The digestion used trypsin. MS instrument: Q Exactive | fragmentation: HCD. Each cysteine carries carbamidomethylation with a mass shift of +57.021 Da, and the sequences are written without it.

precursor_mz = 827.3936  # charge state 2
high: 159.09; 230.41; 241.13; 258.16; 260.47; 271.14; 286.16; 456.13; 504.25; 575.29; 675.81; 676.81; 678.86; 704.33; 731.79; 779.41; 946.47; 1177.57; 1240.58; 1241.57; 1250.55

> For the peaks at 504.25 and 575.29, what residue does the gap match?
The difference is 71.04, which corresponds to alanine (A), residue mass 71.04.

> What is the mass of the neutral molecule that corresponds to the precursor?
1652.773 Da, where the mass equals 2 times (m/z − 1.00728).

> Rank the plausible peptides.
{"WVQFM(+15.99)K(+114.04)EAGQGSR": 0.99}

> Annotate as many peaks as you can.
Imm-W 159.09, a2 258.16, b2 286.16, y5 504.25, y6 575.29, y11-H2O 2+ 675.81, y7 704.33, y8 946.47, y10 1240.58

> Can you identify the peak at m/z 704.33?
The annotation at m/z 704.33 is y7, which stands for the last 7 residues (EAGQGSR), charge 1+.

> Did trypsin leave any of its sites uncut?
Missed cleavages: none.

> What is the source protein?
Serum amyloid A-3 protein (Saa3, P04918), residues 21 to 33.

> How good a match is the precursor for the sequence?
Calculated m/z: 827.3937; error: -0.2 ppm.